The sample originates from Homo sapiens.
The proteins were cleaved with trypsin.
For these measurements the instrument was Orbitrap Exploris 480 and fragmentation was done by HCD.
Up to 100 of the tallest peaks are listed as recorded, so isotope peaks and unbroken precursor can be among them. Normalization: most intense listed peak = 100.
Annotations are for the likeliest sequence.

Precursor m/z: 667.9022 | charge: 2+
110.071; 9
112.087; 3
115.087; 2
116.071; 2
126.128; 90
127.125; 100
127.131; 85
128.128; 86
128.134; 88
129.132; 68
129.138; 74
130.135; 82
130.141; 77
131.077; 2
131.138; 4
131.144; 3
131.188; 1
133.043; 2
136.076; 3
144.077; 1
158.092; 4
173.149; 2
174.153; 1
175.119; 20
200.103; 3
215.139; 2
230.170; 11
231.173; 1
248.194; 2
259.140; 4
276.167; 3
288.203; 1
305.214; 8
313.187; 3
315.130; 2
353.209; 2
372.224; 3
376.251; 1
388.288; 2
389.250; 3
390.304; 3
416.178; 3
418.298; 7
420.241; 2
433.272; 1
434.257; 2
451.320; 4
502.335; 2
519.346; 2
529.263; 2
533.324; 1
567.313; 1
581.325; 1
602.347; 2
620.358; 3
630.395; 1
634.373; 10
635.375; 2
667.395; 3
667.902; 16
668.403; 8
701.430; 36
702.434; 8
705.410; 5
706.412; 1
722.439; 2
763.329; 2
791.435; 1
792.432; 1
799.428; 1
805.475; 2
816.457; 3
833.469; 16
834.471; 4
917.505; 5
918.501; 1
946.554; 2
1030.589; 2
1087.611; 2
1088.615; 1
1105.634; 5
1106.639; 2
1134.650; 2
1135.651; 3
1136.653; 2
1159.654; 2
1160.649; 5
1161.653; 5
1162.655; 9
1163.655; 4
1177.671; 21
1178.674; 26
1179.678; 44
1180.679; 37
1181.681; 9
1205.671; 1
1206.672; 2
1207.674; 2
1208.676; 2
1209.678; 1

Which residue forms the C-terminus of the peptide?
Arginine (R)

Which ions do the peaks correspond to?
175.119 = y1 +R, 276.167 = y2 +T, 389.250 = y3 +L, 502.335 = y4 +I, 630.395 = y5 +Q, 701.430 = y6 +A, 816.457 = y7 +D, 917.505 = y8 +T, 418.298 = b1 +[TMTpro]-L, 519.346 = b2 +T, 634.373 = b3 +D, 705.410 = b4 +A, 833.469 = b5 +Q, 946.554 = b6 +I, 158.092 = y1-NH3, 259.140 = y2-NH3, 372.224 = y3-NH3, 799.428 = y7-NH3, 390.304 = a1, 805.475 = a5, 667.902 = prec++, 313.187 = internal-AQI, 315.130 = internal-DAQ, 416.178 = internal-TDAQ, 112.087 = R-NH3 immonium, 305.214 = tag ion, 126.128 = tag reporter, 127.125 = tag reporter, 127.131 = tag reporter, 128.128 = tag reporter, 128.134 = tag reporter, 129.132 = tag reporter, 129.138 = tag reporter, 130.135 = tag reporter, 130.141 = tag reporter, 131.138 = tag reporter, 131.144 = tag reporter, 635.375 = b3 13C, 668.403 = prec++ 13C, 702.434 = y6 13C, 706.412 = b4 13C, 834.471 = b5 13C, 918.501 = y8 13C

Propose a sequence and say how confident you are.
[TMTpro]-LTDAQILTR
Confidence: 99%